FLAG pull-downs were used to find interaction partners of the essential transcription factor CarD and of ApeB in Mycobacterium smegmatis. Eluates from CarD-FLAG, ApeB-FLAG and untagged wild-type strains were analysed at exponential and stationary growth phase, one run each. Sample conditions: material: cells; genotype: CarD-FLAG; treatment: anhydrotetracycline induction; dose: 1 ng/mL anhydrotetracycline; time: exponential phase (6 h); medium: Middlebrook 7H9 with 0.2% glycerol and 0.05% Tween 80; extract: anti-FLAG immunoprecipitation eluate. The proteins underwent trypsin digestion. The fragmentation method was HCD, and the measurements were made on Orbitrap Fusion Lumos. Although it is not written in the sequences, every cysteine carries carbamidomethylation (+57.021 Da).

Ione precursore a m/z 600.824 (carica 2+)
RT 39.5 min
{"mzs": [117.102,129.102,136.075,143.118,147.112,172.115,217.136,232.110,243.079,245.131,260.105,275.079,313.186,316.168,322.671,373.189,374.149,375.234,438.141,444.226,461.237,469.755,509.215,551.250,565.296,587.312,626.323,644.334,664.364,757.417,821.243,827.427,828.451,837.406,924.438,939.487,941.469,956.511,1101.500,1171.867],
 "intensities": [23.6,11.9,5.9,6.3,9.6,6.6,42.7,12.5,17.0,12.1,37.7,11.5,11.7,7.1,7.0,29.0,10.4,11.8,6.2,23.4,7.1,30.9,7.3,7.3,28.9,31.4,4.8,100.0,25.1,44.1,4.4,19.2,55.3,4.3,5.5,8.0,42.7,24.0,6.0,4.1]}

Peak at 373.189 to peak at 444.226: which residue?
A gap of 71.037 fits alanine (A), residue mass 71.037.

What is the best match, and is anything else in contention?
MLQALGPDLSR
Confidence: 99%

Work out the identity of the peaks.
217.136,a2
245.131,b2
313.186,int LQA
322.671,y6++
373.189,b3
375.234,y3
444.226,b4
469.755,y9-H2O++
587.312,y5
626.323,y6-H2O
644.334,y6
757.417,y7
828.451,y8
939.487,b9
956.511,y9

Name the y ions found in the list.
y3, y5, y6, y7, y8 and y9.

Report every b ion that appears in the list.
b2, b3, b4 and b9.